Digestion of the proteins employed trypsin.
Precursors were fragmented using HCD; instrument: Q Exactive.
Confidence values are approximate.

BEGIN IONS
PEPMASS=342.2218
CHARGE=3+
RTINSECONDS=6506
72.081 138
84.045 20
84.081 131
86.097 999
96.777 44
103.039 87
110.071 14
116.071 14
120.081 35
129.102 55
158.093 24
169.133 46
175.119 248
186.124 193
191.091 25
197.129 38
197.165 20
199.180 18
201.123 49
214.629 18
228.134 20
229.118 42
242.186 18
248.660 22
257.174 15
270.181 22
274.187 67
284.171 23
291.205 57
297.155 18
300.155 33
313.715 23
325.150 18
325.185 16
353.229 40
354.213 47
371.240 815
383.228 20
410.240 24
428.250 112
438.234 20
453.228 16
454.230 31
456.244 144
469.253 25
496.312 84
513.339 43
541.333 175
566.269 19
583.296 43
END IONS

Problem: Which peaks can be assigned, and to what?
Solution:
| m/z | ion |
|---|---|
| 175.12 | y1 +R |
| 274.19 | y2 +V |
| 371.24 | y3 +P |
| 186.12 | y3^2 |
| 242.19 | b2 +IK |
| 428.25 | b4 +AD |
| 214.63 | b4^2 |
| 541.33 | b5 +L |
| 158.09 | y1-17 |
| 353.23 | y3-18 |
| 354.21 | y3-17 |
| 410.24 | b4-18 |
| 513.34 | a5 |
| 169.13 | int. PV-28 |
| 197.13 | int. PV |
| 201.12 | int. DL-28 |
| 229.12 | int. DL |
| 300.16 | int. ADL |
| 72.08 | immonium V |
| 84.08 | immonium K-17 |
| 86.10 | immonium L/I |

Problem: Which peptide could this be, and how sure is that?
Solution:
  IKADLIPVR (prob. 0.99)

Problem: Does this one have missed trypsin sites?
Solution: Count: 1. Location: after K2.

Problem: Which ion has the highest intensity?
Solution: Peak at m/z 86.097, assigned immonium L/I: the immonium ion of leucine or isoleucine.

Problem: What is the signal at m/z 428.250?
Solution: m/z 428.250 is assigned as b4, that is, the first 4 residues (IKAD), charge 1+.